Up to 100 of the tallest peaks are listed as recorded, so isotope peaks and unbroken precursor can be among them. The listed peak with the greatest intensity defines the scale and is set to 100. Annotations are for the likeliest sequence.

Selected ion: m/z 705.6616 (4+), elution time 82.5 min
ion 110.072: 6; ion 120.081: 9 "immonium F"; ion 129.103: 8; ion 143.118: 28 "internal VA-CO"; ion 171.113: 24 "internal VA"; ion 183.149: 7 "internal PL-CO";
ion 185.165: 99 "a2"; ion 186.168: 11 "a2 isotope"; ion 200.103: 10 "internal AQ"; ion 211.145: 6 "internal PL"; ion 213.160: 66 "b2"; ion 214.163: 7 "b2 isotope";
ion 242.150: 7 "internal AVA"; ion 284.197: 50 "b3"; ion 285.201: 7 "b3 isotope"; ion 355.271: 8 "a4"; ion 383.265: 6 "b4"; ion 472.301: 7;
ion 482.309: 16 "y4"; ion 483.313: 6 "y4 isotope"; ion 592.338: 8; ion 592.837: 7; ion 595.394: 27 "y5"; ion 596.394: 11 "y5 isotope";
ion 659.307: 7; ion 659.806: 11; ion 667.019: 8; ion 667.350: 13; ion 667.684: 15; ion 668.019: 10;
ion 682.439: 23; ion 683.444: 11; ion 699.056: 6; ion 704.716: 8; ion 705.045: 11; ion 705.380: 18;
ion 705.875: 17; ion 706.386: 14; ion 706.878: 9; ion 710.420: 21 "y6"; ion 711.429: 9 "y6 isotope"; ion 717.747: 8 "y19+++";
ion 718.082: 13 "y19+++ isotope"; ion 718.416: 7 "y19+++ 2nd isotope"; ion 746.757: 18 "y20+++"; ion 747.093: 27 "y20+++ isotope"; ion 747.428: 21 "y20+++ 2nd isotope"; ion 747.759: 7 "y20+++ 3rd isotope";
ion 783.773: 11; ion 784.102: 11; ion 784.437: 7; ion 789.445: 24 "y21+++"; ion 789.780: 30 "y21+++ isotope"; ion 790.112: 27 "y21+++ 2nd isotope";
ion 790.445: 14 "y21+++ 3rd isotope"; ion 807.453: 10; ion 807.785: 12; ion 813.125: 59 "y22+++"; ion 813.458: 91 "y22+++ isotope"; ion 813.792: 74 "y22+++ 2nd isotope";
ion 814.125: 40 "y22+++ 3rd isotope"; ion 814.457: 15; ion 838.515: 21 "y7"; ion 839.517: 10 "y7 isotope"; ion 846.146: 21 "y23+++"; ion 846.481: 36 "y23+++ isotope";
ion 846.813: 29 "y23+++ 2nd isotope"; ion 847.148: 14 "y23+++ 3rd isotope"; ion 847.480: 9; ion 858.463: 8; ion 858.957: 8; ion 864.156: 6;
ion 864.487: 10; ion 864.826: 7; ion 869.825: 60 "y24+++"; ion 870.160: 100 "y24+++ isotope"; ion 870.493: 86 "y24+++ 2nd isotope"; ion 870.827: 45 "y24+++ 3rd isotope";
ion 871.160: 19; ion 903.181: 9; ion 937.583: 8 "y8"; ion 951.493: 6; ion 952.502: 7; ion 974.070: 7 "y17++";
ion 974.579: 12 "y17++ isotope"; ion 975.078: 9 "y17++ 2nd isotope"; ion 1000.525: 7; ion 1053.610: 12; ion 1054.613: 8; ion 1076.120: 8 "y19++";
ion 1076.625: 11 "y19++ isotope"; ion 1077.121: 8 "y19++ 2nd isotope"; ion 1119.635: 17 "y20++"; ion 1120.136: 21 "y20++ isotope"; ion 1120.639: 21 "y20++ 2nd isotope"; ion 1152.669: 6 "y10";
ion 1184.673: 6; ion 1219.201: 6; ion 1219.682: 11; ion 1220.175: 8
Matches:
* LVAVAQSGFPLRVESINTVKDLPLPR - 0.99
Modifications: none
Monoisotopic mass: 2818.6069 Da
Mass error: +3.7 ppm
Bonds covered: 13 of 25
From protein: RalBP1-associated Eps domain-containing protein 1 (REPS1, Q96D71)
Order not fixed by the main ion series: L1-V2, G8-F9, P10-I16, N17-T18, P23-R26

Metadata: Sample organism: Homo sapiens. Recorded for this sample: extract: whole proteome; method: triplex SILAC (light/medium/heavy), basic reversed-phase fractionation, Q Exactive; silac mix: light DMSO, medium lenalidomide 1 uM, heavy lenalidomide 10 uM; fraction: 07. Proteolysis was carried out with trypsin. Fragmented by HCD.